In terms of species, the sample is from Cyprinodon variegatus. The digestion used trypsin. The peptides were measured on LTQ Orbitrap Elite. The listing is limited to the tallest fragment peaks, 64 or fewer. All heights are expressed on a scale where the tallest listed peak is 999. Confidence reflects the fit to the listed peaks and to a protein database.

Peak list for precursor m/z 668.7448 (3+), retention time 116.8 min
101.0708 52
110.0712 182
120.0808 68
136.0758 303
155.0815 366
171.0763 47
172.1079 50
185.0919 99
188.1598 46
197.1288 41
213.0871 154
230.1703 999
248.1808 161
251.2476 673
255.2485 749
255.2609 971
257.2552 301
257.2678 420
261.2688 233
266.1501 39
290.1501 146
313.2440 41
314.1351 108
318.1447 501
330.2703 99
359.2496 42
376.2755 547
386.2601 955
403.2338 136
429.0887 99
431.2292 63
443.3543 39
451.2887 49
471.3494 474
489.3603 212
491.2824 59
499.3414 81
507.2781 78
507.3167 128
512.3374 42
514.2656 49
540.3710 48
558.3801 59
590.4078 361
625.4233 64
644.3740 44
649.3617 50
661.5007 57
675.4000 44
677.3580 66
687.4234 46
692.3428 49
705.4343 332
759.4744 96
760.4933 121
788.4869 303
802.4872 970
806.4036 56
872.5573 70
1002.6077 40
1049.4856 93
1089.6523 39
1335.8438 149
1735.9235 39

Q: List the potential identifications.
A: IK[TMT6plex]PGYLTSLPDTLK[TMT6plex]
Probability: 0.99

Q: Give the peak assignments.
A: 376.28 y1+, 489.36 y2+, 590.41 y3+, 705.43 y4+, 802.49 y5+, 471.35 b2+, 625.42 b4+, 788.49 b5+, 451.29 b6++, 1089.65 b8+, 359.25 y1-NH3+, 687.42 y4-H2O+, 443.35 a2+, 760.49 a5+, 1002.61 precursor++, 314.14 internal-PDT, 318.14 internal-PGY, 431.23 internal-PGYL, 512.34 internal-K[TMT6plex]PG, 675.40 internal-K[TMT6plex]PGY, 136.08 imm. Y, 230.17 cleaved tag

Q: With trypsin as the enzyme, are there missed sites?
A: No.

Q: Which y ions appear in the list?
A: y1, y2, y3, y4 and y5.

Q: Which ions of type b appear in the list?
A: b2, b4, b5, b6 and b8.